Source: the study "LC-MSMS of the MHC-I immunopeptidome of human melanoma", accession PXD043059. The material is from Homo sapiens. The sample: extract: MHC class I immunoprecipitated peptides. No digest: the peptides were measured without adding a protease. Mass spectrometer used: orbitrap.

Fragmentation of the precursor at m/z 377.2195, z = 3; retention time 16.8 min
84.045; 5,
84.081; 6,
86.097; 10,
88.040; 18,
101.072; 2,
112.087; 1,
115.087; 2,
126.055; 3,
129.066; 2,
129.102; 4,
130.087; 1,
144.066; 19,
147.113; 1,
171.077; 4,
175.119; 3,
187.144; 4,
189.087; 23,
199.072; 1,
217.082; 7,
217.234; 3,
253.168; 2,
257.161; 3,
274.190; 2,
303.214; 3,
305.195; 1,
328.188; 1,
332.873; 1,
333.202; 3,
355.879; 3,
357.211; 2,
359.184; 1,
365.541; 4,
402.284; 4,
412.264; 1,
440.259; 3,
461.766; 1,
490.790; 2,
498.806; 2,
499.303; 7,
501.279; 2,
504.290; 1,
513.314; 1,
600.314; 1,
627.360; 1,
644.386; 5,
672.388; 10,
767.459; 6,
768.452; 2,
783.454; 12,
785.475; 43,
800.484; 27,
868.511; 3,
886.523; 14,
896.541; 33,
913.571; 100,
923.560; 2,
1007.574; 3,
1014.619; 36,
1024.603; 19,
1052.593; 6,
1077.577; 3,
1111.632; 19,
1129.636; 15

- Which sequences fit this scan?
  DTIRNQVRK
Chance of being right: 99%

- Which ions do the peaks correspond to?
  84.05 imm. Q-NH3
84.08 imm. K-NH3
86.10 imm. L/I
88.04 a_1
101.07 imm. Q
112.09 imm. R-NH3
129.10 y_1-H2O
130.09 y_1-NH3
147.11 y_1
189.09 a_2
199.07 b_2-H2O
217.08 b_2
257.16 y_4-NH3²⁺
303.21 y_2
305.20 y_7³⁺
402.28 y_3
498.81 y_8-H2O²⁺
499.30 y_8-NH3²⁺
513.31 y_4-NH3
600.31 b_5
627.36 y_5-NH3
644.39 y_5
783.45 y_6-NH3
800.48 y_6
896.54 y_7-NH3
913.57 y_7
1014.62 y_8